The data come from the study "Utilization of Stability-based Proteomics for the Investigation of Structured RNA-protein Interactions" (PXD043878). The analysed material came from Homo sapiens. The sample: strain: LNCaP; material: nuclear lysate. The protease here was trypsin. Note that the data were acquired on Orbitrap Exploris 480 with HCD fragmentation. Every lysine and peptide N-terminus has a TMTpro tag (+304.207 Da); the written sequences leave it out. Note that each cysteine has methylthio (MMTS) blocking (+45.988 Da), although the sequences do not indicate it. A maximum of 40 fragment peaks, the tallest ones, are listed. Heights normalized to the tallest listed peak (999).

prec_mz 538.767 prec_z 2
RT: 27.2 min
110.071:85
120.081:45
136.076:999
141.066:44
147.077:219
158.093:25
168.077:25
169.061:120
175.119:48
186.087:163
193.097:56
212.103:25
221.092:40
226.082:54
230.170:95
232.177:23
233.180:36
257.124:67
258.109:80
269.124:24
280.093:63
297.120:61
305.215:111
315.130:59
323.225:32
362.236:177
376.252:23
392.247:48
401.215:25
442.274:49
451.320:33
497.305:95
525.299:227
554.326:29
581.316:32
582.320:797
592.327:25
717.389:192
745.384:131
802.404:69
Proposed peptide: GYGYGQGA
Assignment confidence: confident
Runners-up: n/a
PTMs: only the fixed ones; Molecular formula: C42[13C]7H70N10[15N]2O15; Calculated monoisotopic mass: 1075.5259 Da; Share of listed intensity explained: 78%; Cleavages seen: 6 of 7; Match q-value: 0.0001; Peptide ends: one end was not made by the enzyme; Order not fixed by the main ion series: G7-A8
Interpreted peaks: 147.077 y2; 362.236 b1; 525.299 b2; 582.320 b3; 745.384 b4; 802.404 b5; 257.124 y3-H2O; 258.109 y3-NH3; 315.130 y4-NH3; 497.305 a2; 554.326 a3; 717.389 a4; 158.093 int(GQ-CO); 186.087 int(GQ); 193.097 int(YG-CO); 221.092 int(YG); 136.076 Imm-Y; 305.215 cleaved tag